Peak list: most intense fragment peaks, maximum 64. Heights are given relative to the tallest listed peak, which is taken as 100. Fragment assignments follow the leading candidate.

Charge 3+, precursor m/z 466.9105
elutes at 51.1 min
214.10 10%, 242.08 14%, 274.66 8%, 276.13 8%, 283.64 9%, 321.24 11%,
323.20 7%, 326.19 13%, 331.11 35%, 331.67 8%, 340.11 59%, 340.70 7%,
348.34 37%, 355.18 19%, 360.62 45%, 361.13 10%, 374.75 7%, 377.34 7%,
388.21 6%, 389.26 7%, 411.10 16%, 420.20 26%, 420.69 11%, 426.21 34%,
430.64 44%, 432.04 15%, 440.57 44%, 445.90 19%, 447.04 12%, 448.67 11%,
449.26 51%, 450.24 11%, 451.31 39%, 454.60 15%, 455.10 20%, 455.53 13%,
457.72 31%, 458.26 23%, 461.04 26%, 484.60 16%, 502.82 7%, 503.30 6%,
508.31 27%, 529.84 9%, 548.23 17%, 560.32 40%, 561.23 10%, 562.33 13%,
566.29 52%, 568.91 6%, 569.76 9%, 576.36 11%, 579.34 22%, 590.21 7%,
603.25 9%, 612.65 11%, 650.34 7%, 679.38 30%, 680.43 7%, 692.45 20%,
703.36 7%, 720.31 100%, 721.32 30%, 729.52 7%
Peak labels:
276.13,y2
389.26,y3
503.30,y4
560.32,y5
720.31,y6
360.62,y6^2
566.29,b2
679.38,b3
420.20,b4^2
448.67,b5^2
562.33,b7^2
703.36,y6-NH3
548.23,b2-H2O
461.04,precursor-H2O^3
561.23,y5 iso1
680.43,b3 iso1
721.32,y6 iso1
Sequence: (+304.21)-C(+57.02)TLC(+57.02)GNLTR (confidence 99%)
Modified residues: a TMTpro tag on the N-terminus, carbamidomethylation on C1 and carbamidomethylation on C4; Formula: C50[13C]7H100N16[15N]2O18S2; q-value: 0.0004

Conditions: Sample from Streptomyces formicae. Experimental condition: material: whole-cell biomass; medium: SFM agar; time: 5 days growth. The digesting enzyme was trypsin. Mass spectrometer Orbitrap Eclipse, fragmentation CID. Fragment tolerance: 0.5 m/z.